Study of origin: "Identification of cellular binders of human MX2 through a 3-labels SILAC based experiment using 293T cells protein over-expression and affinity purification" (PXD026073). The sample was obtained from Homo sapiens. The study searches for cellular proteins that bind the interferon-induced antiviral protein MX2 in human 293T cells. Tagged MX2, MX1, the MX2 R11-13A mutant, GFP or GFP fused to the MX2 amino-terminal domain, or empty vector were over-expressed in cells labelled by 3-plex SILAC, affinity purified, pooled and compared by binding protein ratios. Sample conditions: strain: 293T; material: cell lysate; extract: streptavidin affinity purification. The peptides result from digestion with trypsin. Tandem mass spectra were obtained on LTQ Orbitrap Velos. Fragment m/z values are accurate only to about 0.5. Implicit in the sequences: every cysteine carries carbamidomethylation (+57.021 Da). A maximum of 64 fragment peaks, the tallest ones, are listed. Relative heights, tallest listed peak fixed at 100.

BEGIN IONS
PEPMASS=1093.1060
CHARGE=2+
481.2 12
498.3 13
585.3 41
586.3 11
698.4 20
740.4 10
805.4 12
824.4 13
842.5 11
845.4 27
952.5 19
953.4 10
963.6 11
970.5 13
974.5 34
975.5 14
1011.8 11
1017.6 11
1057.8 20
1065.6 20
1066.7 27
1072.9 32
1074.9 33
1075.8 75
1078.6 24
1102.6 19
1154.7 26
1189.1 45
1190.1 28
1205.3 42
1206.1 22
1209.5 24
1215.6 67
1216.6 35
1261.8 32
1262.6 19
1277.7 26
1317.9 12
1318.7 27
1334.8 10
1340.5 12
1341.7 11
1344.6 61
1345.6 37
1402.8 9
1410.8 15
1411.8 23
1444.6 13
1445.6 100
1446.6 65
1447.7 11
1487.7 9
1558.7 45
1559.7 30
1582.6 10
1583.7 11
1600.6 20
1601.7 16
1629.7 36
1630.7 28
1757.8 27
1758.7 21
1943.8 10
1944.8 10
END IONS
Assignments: y4 498.3; y5 +S 585.3; y6 +I 698.4; y7 +F 845.4; y8 +E 974.5; y9 +Q 1102.6; y10 +I 1215.6; y11 +E 1344.6; y12 +T 1445.6; y13 +L 1558.7; y14 +A 1629.7; y15 +Q 1757.8; y17 +SV 1943.8; b7 740.4; b9 +TE 970.5; b12 +IQE 1340.5; b13 +F 1487.7; b14 +I 1600.6; y4-NH3 481.2; b8-NH3 824.4; b9-H2O 952.5; b10-H2O 1065.6; b14-H2O 1582.6; y5+i 586.3; y8+i 975.5; y10+i 1216.6; b12+i 1341.7; y11+i 1345.6; y12+i 1446.6; y13+i 1559.7; b14+i 1601.7; y14+i 1630.7; y15+i 1758.7; y17+i 1944.8
Candidate sequences:
  LQSVQALTEIQEFISFISK[+4.0251] (0.99)
Molecular formula: C100H157[2H]4N23O31 | Mass error: -0.2 ppm | Cleavages seen: 13 of 18 | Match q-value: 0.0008 | Source protein: DNA-dependent protein kinase catalytic subunit (PRKDC, P78527) | Position in protein: 3129-3147 | Organism: Homo sapiens | Measured neutral mass: 2184.197 Da | Order not fixed by the main ion series: L1-Q2, S3-V4, F16-K19